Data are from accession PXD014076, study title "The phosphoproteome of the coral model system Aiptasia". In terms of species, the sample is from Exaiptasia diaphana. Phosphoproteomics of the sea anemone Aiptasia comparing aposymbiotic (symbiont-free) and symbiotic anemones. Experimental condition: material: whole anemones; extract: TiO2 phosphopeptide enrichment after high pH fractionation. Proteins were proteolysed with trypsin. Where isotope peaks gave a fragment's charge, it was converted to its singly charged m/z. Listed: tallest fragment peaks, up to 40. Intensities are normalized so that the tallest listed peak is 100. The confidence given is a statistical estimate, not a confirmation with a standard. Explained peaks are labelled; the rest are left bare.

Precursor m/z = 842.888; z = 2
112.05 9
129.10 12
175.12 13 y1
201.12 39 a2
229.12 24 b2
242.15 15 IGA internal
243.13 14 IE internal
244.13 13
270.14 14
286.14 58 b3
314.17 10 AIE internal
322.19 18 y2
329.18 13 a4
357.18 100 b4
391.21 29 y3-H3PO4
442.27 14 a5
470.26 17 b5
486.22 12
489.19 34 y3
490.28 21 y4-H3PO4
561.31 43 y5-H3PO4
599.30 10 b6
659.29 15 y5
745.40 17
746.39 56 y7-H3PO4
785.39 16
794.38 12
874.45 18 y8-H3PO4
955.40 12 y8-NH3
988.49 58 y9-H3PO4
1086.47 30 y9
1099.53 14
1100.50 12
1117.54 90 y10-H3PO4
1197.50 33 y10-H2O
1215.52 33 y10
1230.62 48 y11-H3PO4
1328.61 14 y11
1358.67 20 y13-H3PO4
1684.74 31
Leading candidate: DIGAIENQGQAVS[Phospho]FR - 99%
Monoisotopic mass: 1683.7618 Da
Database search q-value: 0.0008
Protein match: Apyrase (A0A913XH03)
Protein positions: 324-338
Protein's organism: Exaiptasia diaphana
Measured neutral mass: 1683.761 Da
Order not shown by the fragments: D1-I2, N7-Q10, A11-V12